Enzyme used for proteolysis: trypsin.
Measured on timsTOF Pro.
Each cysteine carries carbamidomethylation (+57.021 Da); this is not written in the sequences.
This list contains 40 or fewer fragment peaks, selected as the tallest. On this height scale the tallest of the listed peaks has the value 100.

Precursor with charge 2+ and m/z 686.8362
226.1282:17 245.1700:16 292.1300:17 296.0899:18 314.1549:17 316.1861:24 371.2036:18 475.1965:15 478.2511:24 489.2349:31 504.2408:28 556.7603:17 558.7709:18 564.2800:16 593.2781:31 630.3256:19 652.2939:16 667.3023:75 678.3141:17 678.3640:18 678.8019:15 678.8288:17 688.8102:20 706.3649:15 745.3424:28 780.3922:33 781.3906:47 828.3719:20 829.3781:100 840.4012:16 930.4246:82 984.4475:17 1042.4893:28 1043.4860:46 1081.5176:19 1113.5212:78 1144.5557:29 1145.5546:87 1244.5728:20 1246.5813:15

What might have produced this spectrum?
KMAFDIYDQNK, 0.99

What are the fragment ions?
m/z 314.1549: b3-17
m/z 371.2036: y3-18
m/z 478.2511: b4
m/z 504.2408: y4
m/z 556.7603: b9^2
m/z 593.2781: b5
m/z 667.3023: y5
m/z 678.3141: p-17^2
m/z 678.3640: a6
m/z 706.3649: b6
m/z 780.3922: y6
m/z 984.4475: b8
m/z 1042.4893: y8
m/z 1113.5212: y9
m/z 1244.5728: y10

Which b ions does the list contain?
b4, b5, b6, b8 and b9.

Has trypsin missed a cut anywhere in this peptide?
Missed cleavages: 1; C-terminal to K1.

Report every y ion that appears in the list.
y4, y5, y6, y8, y9 and y10.

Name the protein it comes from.
EF-hand domain-containing protein (EDS130_LOCUS2578, A0A813PR45, Adineta ricciae), residues 110 to 120 (other genes whose proteins hold it: 8).